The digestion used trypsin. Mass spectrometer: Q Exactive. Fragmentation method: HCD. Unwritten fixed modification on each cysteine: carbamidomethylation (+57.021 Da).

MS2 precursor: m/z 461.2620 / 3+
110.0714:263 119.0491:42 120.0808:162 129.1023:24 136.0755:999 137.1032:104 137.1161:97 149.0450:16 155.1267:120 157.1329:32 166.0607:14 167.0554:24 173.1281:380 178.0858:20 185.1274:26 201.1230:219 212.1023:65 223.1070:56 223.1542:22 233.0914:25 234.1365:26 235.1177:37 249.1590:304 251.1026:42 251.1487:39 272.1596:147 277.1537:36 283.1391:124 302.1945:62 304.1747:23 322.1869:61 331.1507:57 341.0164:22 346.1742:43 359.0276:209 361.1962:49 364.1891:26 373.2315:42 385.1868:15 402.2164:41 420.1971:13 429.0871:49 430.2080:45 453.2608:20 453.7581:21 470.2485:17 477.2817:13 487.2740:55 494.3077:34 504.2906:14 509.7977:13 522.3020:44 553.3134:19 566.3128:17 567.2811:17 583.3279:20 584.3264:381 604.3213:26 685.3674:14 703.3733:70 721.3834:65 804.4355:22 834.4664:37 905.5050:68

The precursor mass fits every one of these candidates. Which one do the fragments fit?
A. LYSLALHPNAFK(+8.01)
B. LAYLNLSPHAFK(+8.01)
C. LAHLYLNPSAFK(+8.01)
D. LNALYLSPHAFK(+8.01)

Option A. How many b and y ions does each candidate match? 14 for A, 5 for B, 5 for C and 4 for D.

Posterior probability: 99%
Marked peaks: 155.1267 y1, 302.1945 y2, 373.2315 y3, 487.2740 y4, 584.3264 y5, 721.3834 y6, 361.1962 y6 2+, 834.4664 y7, 905.5050 y8, 453.2608 y8 2+, 509.7977 y9 2+, 553.3134 y10 2+, 277.1537 b2, 364.1891 b3, 137.1161 y1-H2O, 470.2485 y4-NH3, 346.1742 b3-H2O, 249.1590 a2, 157.1329 internal LA-CO, 173.1281 internal SL-CO, 185.1274 internal LA, 201.1230 internal SL, 212.1023 internal PN, 223.1070 internal YS-CO, 223.1542 internal LH-CO, 233.0914 internal YS-H2O, 235.1177 internal HP, 251.1026 internal YS, 251.1487 internal LH, 272.1596 internal SLA, 283.1391 internal PNA, 322.1869 internal ALH, 420.1971 internal HPNA, 430.2080 internal PNAF, 110.0714 immonium H, 120.0808 immonium F, 136.0755 immonium Y, 453.7581 y8 2+ isotope